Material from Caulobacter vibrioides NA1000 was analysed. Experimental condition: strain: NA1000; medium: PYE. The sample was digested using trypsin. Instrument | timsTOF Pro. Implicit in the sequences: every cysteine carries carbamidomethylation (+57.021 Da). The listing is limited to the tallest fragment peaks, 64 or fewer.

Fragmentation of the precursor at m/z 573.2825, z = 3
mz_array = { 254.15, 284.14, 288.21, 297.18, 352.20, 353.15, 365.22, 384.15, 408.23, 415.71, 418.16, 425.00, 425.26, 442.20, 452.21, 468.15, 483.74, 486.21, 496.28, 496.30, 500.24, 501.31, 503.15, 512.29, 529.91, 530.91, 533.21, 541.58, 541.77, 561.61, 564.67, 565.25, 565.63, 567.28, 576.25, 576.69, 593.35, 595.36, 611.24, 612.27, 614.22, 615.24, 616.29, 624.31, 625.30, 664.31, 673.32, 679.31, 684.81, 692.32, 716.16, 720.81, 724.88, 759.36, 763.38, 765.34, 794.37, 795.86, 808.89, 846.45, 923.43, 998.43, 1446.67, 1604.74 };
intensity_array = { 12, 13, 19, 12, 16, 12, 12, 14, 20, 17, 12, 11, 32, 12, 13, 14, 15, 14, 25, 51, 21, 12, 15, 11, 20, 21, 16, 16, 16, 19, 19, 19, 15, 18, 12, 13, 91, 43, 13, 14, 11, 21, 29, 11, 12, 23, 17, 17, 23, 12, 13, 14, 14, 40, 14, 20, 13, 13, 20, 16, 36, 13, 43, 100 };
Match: LSATNHEEDQPAHLR - secure, 99%
Formula: C71H112N24O26
Monoisotopic mass: 1716.8180 Da
Mass error: +4.5 ppm
Bonds covered: 10 of 14
Neutral mass: 1716.826 Da
Specificity: one end was not made by the enzyme
Residues whose order the peaks leave open: E7-Q10, L14-R15
Peak identities: 254.15 = b3-H2O; 288.21 = y2; 297.18 = y5^2+; 408.23 = y3-NH3; 425.26 = y3; 496.30 = y4; 567.28 = prec-H2O^3+; 593.35 = y5; 616.29 = y10^2+; 624.31 = b6; 664.31 = y11-H2O^2+; 673.32 = y11^2+; 759.36 = y13^2+; 794.37 = y14-NH3^2+; 1446.67 = y12; 1604.74 = y14